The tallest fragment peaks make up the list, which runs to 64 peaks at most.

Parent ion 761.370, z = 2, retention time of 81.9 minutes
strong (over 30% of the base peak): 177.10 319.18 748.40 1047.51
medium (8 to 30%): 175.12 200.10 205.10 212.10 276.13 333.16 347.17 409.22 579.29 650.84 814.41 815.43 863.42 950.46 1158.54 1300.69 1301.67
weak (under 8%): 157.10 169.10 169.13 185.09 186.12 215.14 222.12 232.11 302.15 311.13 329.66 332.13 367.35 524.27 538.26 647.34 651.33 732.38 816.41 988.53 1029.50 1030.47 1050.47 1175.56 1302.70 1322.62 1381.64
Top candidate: AAGFQPSDPIEFSR (99%)
Modifications: none
Elemental formula: C68H100N18O22
Share of listed intensity explained: 69%
Bond coverage: 9 of 13
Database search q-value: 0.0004
Taxon: Cupriavidus metallidurans
Residues the ladder does not order: A1-G3, P9-I10, F12-S13
Peak annotations: 157.10: internal-PS-CO, 175.12: y1, 177.10: internal-GF-CO, 185.09: internal-PS, 200.10: b3, 205.10: internal-GF, 276.13: internal-FQ, 319.18: a4, 333.16: internal-GFQ, 347.17: b4, 409.22: y3, 524.27: y9 2+, 538.26: y4, 579.29: y10-H2O 2+, 748.40: y6, 863.42: y7, 950.46: y8, 1029.50: y9-H2O, 1030.47: y9-NH3, 1047.51: y9, 1158.54: y10-NH3, 1175.56: y10, 1322.62: y11

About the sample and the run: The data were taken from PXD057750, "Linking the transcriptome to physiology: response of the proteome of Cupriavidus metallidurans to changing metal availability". Sample origin: Cupriavidus metallidurans CH34. The sample: medium: Tris-buffered mineral salt medium with sodium gluconate. The protein sample was treated with trypsin for digestion. Instrument: Orbitrap Exploris 480; fragmentation: HCD.